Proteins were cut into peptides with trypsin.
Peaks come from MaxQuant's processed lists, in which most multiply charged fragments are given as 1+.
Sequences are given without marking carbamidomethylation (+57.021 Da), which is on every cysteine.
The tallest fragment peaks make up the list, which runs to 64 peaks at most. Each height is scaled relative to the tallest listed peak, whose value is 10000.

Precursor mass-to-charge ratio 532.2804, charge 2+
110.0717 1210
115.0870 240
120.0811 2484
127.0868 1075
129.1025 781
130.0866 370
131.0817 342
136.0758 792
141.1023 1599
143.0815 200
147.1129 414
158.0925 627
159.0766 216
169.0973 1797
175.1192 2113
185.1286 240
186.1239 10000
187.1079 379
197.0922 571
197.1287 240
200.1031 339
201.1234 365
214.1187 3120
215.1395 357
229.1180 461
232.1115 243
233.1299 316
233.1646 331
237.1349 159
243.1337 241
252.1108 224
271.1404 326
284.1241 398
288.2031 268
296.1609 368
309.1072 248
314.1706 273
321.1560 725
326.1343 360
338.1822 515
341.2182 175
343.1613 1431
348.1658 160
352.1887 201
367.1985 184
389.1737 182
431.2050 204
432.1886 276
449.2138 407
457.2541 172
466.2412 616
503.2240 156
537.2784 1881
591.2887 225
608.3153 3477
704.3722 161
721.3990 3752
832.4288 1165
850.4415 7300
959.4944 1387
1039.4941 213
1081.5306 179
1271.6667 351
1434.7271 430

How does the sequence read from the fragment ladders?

With a charge of 2+, the precursor at m/z 532.2804 amounts to 1062.546 Da as a neutral molecule.

y ladder, starting at 19.018 for water plus a proton, read from the C-terminus:
y1 175.1192: +156.1014 = R
y2 338.1822: +163.0630 = Y
y3 466.2412: +128.0590 = Q
y4 537.2784: +71.0372 = A
y5 608.3153: +71.0369 = A
y6 721.3990: +113.0837 = L/I
y7 850.4415: +129.0425 = E
Delta (MH+ - last y): 213.11 = tentatively G + R, or N + V, order unknown

Start at 1.007 (a proton) and follow the b series from the N-terminus:
b2 214.1187: +213.1114 = tentatively G + R, or N + V, order unknown
b3 343.1613: +129.0426 = E

Putting the steps together: <213.1114>ELAAQYR. This is not a full sequence. Leu and Ile weigh the same, so both are written L.

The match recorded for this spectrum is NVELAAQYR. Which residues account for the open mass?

The gap of 213.1114 is NV, calculated 213.111.
The whole peptide comes to 1062.546 Da, against 1062.546 measured.

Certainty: high
Fragment annotation:
| m/z | ion |
|---|---|
| 115.0870 | AA-CO internal |
| 136.0758 | immonium Y |
| 143.0815 | AA internal |
| 158.0925 | y(1)-NH3 |
| 175.1192 | y(1) |
| 185.1286 | LA internal |
| 186.1239 | a(2) |
| 197.0922 | b(2)-NH3 |
| 200.1031 | AQ internal |
| 201.1234 | VE-CO internal |
| 214.1187 | b(2) |
| 215.1395 | EL-CO internal |
| 229.1180 | VE internal |
| 243.1337 | EL internal |
| 271.1404 | AAQ internal |
| 296.1609 | ELA-H2O internal |
| 314.1706 | ELA internal |
| 321.1560 | y(2)-NH3 |
| 326.1343 | b(3)-NH3 |
| 338.1822 | y(2) |
| 343.1613 | b(3) |
| 449.2138 | y(3)-NH3 |
| 466.2412 | y(3) |
| 537.2784 | y(4) |
| 591.2887 | y(5)-NH3 |
| 608.3153 | y(5) |
| 704.3722 | y(6)-NH3 |
| 721.3990 | y(6) |
| 832.4288 | y(7)-H2O |
| 850.4415 | y(7) |